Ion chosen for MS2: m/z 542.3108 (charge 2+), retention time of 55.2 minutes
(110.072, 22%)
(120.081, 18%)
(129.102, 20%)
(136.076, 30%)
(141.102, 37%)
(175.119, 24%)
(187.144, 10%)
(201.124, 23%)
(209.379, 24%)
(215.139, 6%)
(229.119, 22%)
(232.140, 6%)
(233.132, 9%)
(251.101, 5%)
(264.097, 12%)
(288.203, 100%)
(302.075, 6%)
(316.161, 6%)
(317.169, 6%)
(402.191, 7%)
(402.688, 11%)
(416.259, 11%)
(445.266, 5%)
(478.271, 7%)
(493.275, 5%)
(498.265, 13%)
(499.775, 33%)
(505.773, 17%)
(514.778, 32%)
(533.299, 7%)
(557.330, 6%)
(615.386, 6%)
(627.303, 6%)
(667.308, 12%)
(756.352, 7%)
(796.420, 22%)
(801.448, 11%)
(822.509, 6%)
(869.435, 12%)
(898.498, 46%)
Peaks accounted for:
y1 +R 175.119
y2 +I 288.203
y5 +VLD 615.386
y8^2 +PQD 478.271
b7 796.420
precursor-H2O^2 533.299
Best match: KPQDVLDIR
Certainty: secure, 99%
Formula: C47H82N14O15; Explained intensity: 25%; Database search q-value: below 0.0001; Species: Liquorilactobacillus nagelii

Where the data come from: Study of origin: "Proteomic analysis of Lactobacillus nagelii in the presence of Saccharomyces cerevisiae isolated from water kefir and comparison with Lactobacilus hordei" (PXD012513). Conditions of this sample: organism: Liquorilactobacillus hordei; strain: TMW 1.1822; material: whole culture cells; treatment: none (single culture); time: 10 hour; medium: water kefir medium. The sample was digested using trypsin. Instrument used: Q Exactive HF. Fragmentation used: HCD.